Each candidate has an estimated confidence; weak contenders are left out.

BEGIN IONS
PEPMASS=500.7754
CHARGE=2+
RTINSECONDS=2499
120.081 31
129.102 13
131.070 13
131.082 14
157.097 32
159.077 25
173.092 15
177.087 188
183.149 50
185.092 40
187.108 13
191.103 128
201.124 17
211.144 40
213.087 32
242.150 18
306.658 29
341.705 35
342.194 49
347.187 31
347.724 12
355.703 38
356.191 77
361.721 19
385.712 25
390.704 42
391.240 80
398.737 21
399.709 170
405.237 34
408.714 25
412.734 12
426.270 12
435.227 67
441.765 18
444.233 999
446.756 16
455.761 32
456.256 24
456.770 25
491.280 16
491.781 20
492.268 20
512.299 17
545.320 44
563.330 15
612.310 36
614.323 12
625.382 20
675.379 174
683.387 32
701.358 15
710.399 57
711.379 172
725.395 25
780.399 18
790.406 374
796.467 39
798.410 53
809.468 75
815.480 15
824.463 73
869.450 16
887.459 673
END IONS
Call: IPDGRVSVSA
Reliability: high, 99%
Modifications: none | Bonds covered: 6 of 9 | Taxon: Homo sapiens | Neutral mass: 999.536 Da | Stretches of unproven order: G4-S7
Identified fragments:
177.087,y2
675.379,y7
790.406,y8
887.459,y9
444.233,y9++
211.144,b2
725.395,b7
824.463,b8
412.734,b8++
456.256,b9++
159.077,y2-H2O
869.450,y9-H2O
435.227,y9-H2O++
183.149,a2
796.467,a8
187.108,internal-VS
213.087,internal-PD
612.310,internal-PDGRVS
Probably co-isolated: SPLKHFVTA [z=2] - b2 185.092, y2 191.103, b4 426.270, b5 563.330, b6 710.399, b7 809.468, y7 815.480

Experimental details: Organism(s): Homo sapiens. Recorded for this sample: extract: HLA-I bound peptides (immunoprecipitation). No digest: the peptides were measured without adding a protease. MS/MS on Orbitrap Fusion Lumos, fragmentation by HCD.